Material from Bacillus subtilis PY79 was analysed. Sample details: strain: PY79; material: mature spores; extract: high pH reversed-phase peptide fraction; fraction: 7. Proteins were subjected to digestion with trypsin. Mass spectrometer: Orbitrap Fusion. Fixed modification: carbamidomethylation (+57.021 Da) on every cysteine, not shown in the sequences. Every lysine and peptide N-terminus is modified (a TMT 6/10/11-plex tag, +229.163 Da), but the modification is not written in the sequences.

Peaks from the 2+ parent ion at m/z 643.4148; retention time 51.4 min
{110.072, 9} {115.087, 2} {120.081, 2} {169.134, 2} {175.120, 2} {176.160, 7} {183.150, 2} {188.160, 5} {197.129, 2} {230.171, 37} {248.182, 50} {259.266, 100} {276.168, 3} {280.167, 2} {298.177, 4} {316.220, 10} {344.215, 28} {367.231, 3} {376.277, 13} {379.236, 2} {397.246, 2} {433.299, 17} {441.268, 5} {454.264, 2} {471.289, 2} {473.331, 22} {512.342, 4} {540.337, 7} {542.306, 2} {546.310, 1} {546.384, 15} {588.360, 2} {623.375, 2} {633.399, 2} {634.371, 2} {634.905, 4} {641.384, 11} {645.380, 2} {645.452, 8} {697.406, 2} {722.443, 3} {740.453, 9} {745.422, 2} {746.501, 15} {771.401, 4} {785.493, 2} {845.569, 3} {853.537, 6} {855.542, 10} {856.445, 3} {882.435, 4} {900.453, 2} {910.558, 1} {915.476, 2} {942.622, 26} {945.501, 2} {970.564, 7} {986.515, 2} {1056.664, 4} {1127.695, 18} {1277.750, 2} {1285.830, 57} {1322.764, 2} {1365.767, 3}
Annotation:
1285.830	parent
230.171	cleaved tag
344.215	b1
942.622	y7
433.299	y2
546.384	y3
746.501	y5
376.277	y1
641.384	b4
316.220	a1
740.453	b5
645.452	y4
540.337	b3
853.537	b6
441.268	b2
512.342	a3
634.905	parent-NH3 2+
298.177	internal PVT
722.443	b5-H2O
845.569	y6
397.246	internal PVTV
280.167	internal PVT-H2O
623.375	b4-H2O
910.558	b7
Likeliest peptide: NPVTVIGK 99%
PTMs: only the fixed ones; Elemental formula: C53[13C]8H106N12[15N]2O15; Calculated mass: 1284.8171 Da; Precursor error: -1.6 ppm; Backbone bonds with an ion: 7 of 7; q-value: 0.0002; Protein: Uncharacterized protein YtoI (ytoI, O34921); Taxon: Bacillus subtilis; Order not fixed by the main ion series: none